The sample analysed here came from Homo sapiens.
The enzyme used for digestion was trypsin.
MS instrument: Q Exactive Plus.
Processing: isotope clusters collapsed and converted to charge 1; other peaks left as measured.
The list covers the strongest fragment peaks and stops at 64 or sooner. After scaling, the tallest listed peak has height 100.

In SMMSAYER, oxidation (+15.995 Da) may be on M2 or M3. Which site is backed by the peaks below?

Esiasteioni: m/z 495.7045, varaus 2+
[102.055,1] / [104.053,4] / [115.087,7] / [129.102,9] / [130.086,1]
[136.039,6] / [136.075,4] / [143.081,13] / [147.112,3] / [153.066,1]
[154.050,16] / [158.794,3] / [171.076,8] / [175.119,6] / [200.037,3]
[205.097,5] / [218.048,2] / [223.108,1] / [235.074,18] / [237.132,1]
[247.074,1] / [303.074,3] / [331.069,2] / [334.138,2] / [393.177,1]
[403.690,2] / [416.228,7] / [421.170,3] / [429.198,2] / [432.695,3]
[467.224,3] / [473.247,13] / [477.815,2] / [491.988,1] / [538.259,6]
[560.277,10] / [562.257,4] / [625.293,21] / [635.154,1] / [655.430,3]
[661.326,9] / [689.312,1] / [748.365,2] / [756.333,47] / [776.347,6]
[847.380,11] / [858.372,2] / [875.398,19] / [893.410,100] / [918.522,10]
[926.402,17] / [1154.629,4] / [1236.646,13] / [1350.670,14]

M2 carries the modification: SM(+15.99)MSAYER. b2 at 235.074 and y6 at 756.333: consistent with M2, not with M3.

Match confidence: very strong, 99%
Annotated peaks:
y1: 175.119
y3: 467.224
y4: 538.259
y5: 625.293
y6: 756.333
b2: 235.074
b2-CH4SO: 171.076
Imm-E: 102.055
Imm-M: 104.053
Imm-Y: 136.075